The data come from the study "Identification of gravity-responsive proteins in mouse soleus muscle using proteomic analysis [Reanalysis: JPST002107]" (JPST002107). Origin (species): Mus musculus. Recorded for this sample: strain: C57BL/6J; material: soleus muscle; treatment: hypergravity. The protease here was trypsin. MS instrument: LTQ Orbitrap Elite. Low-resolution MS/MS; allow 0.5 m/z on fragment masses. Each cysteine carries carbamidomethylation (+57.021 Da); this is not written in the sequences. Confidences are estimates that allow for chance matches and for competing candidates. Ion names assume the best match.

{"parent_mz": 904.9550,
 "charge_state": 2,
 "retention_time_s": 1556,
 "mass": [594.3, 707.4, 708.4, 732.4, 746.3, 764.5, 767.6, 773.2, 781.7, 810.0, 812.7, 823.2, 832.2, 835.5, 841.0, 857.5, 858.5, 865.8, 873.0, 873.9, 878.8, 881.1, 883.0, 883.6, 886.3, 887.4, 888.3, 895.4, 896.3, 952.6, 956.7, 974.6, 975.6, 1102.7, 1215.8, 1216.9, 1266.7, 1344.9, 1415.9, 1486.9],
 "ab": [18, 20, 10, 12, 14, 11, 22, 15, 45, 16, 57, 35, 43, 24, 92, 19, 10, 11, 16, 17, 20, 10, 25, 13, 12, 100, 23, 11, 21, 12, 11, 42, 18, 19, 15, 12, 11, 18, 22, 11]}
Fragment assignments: nothing assigned
Proposed sequence: unknown
Measured neutral mass: 1807.895 Da